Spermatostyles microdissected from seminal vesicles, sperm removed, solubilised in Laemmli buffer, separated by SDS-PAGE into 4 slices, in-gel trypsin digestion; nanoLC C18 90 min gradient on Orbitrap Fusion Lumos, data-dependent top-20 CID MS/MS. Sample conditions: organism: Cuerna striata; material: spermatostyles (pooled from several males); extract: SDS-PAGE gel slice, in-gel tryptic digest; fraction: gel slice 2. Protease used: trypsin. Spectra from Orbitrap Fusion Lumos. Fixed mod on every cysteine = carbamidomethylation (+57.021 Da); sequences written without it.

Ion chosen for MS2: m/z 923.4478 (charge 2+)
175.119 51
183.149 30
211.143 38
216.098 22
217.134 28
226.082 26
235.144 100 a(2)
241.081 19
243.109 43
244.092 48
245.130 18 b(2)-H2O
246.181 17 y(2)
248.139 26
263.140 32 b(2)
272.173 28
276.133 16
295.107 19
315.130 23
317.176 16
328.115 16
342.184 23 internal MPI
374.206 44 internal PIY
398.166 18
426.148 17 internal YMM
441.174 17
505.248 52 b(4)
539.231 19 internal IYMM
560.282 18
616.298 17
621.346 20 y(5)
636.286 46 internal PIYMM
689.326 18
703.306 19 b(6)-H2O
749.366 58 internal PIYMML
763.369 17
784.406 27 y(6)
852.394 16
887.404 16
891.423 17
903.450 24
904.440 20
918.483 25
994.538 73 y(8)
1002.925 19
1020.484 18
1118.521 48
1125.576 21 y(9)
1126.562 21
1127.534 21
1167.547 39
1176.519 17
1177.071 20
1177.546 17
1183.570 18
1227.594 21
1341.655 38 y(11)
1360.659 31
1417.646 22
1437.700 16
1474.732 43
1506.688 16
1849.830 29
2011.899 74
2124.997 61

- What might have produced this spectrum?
  1) YVNQSEMPIYMMLVK	0.99